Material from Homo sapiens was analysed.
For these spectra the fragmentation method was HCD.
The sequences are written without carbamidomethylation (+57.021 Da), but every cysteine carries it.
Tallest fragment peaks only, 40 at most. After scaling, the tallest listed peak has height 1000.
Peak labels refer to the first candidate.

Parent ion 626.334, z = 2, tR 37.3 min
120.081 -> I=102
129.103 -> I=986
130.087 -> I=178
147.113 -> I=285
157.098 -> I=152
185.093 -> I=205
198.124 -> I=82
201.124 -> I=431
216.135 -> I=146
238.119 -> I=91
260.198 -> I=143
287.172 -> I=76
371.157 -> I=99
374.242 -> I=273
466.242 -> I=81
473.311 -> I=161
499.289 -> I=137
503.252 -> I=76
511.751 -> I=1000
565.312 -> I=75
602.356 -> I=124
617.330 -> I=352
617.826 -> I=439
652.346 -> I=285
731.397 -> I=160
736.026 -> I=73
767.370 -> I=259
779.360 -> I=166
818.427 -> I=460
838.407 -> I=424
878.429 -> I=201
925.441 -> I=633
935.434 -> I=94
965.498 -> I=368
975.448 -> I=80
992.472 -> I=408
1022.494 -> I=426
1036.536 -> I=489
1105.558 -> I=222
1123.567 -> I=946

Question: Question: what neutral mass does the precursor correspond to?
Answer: It comes to 1250.653 Da, via (m/z − 1.00728) × 2.

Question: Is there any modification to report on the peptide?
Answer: No modification to report.

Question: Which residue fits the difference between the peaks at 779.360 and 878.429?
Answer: Subtraction gives 99.069, which matches the residue mass of valine (V) (99.068).

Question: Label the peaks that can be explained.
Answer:
  147.113 y1 +K
  260.198 y2 +I
  374.242 y3 +N
  473.311 y4 +V
  602.356 y5 +E
  731.397 y6 +E
  818.427 y7 +S
  965.498 y8 +F
  1036.536 y9 +A
  1123.567 y10 +S
  216.135 b2 +KS
  287.172 b3 +A
  779.360 b7
  878.429 b8 +V
  992.472 b9 +N
  1105.558 b10 +I
  129.103 y1-18
  130.087 y1-17
  198.124 b2-18
  975.448 b9-17
  617.330 parent-18^2+
  617.826 parent-17^2+
  120.081 imm(F)

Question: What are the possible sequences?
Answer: {"KSAFSEEVNIK": "99%"}

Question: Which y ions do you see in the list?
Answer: y1, y2, y3, y4, y5, y6, y7, y8, y9 and y10.